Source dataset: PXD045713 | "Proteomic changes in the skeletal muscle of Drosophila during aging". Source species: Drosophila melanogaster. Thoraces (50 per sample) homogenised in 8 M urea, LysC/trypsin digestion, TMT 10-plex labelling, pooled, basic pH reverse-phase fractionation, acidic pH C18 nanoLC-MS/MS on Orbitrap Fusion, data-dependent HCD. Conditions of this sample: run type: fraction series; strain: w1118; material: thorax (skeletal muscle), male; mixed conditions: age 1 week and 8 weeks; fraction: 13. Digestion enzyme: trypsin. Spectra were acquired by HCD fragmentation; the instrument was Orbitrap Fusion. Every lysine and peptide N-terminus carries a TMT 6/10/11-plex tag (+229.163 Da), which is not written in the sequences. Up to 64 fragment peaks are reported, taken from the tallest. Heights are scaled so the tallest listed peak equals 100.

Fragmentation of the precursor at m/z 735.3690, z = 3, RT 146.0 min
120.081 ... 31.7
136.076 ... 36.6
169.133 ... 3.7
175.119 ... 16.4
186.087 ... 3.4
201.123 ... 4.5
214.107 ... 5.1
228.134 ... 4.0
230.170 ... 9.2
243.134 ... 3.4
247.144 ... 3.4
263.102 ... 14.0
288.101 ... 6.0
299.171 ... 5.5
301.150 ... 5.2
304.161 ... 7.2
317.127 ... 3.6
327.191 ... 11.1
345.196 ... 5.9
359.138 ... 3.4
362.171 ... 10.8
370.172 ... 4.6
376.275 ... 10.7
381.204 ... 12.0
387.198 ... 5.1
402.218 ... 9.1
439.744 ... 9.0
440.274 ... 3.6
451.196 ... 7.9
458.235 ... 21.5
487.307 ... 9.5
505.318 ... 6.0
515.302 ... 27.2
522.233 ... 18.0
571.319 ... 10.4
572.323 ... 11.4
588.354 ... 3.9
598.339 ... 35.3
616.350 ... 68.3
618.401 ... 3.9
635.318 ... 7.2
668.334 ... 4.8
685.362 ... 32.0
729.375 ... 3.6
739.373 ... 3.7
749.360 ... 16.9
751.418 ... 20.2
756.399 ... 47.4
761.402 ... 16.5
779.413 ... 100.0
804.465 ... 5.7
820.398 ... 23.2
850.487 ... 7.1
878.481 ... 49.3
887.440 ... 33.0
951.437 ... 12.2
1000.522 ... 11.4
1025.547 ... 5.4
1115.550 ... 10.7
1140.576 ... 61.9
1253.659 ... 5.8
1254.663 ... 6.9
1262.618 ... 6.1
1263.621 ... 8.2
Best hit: DGITYVFDLMANLAM[Oxidation]ER
Estimated confidence: 0.99
Modified residues: oxidation on M15 | Theoretical neutral mass: 2203.0856 Da | Mass error: -0.2 ppm | Matched intensity: 87% | Cleavages seen: 16 of 16 | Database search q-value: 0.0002 | Protein's organism: Drosophila melanogaster | Neutral mass: 2203.085 Da
Peak assignments:
m/z 120.081: immonium F
m/z 136.076: immonium Y
m/z 175.119: y1
m/z 186.087: int AN
m/z 228.134: int NL
m/z 230.170: tag ion
m/z 247.144: int VF
m/z 263.102: int FD
m/z 299.171: int ANL
m/z 304.161: y2
m/z 317.127: int MAN
m/z 345.196: b1
m/z 362.171: int VFD
m/z 387.198: y3-CH4SO
m/z 402.218: b2
m/z 451.196: y3
m/z 458.235: y4-CH4SO
m/z 487.307: a3
m/z 515.302: b3
m/z 522.233: y4
m/z 571.319: y5-CH4SO
m/z 588.354: a4
m/z 598.339: b4-H2O
m/z 616.350: b4
m/z 635.318: y5
m/z 685.362: y6-CH4SO
m/z 749.360: y6
m/z 751.418: a5
m/z 756.399: y7-CH4SO
m/z 761.402: b5-H2O
m/z 779.413: b5
m/z 820.398: y7
m/z 850.487: a6
m/z 878.481: b6
m/z 887.440: y8-CH4SO
m/z 951.437: y8
m/z 1000.522: y9-CH4SO
m/z 1025.547: b7
m/z 1115.550: y10-CH4SO
m/z 1140.576: b8
m/z 1253.659: b9
m/z 1254.663: b9 isotope
m/z 1262.618: y11-CH4SO
m/z 1263.621: y11-CH4SO isotope